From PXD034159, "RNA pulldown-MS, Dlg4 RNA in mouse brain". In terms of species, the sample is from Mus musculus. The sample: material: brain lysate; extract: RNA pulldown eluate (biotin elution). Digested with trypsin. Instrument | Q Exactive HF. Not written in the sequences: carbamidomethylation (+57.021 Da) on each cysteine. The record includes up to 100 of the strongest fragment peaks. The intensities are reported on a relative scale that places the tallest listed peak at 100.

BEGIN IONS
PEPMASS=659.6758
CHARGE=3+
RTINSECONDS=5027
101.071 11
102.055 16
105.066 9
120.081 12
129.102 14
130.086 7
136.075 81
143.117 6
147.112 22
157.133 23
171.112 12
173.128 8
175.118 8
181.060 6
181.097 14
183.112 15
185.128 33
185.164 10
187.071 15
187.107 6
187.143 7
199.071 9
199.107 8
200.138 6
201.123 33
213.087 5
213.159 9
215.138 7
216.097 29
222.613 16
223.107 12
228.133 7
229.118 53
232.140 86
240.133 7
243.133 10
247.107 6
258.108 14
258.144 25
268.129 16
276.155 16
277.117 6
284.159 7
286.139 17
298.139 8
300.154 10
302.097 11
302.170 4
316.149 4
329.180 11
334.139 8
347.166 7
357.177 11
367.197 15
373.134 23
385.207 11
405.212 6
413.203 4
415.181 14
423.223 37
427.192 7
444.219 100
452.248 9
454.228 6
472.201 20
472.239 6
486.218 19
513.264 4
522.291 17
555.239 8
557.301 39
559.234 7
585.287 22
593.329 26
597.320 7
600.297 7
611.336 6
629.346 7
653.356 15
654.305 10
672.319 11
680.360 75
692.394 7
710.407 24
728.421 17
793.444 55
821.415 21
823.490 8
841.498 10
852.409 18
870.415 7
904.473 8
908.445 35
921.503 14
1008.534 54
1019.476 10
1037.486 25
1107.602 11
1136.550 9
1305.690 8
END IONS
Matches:
- LDADAVSPTVSQLSAVFEK - 99%
PTMs: none; Molecular formula: C87H141N21O31; Monoisotopic mass: 1976.0102 Da; Protein: Neurabin-2 (Ppp1r9b, Q6R891); Taxon: Mus musculus; Precursor neutral mass: 1976.006 Da
Fragment matches: {"101.071": "immonium Q", "102.055": "immonium E", "120.081": "immonium F", "129.102": "y1-H2O", "130.086": "y1-NH3", "147.112": "y1", "201.123": "a2", "229.118": "b2", "258.108": "int(ADA)", "258.144": "y2-H2O", "276.155": "y2", "284.159": "int(VSP)", "286.139": "int(DAV)", "300.154": "b3", "302.097": "int(DAD)", "329.180": "int(SQL)", "357.177": "int(ADAV)", "373.134": "int(DADA)", "385.207": "int(VSPT)", "405.212": "y3-H2O", "415.181": "b4", "423.223": "y3", "452.248": "y8-H2O++", "486.218": "b5", "513.264": "int(PTVSQ)", "522.291": "y4", "585.287": "b6", "593.329": "y5", "653.356": "y12++", "654.305": "b7-H2O", "672.319": "b7", "680.360": "y6", "793.444": "y7", "852.409": "b9-H2O", "870.415": "b9", "904.473": "y8-NH3", "921.503": "y8", "1008.534": "y9", "1107.602": "y10", "1305.690": "y12"}
Probable co-eluting peptide: LALETTVLVESYTLPDGR/3 at m/z 659.69, with y1 175.118, b2 185.128, y2 232.140, y3 347.166, y4 444.219, y5 557.301, b6 629.346, b7 728.421, y7 821.415, b8 841.498, y8 908.445, y9 1037.486, y10 1136.550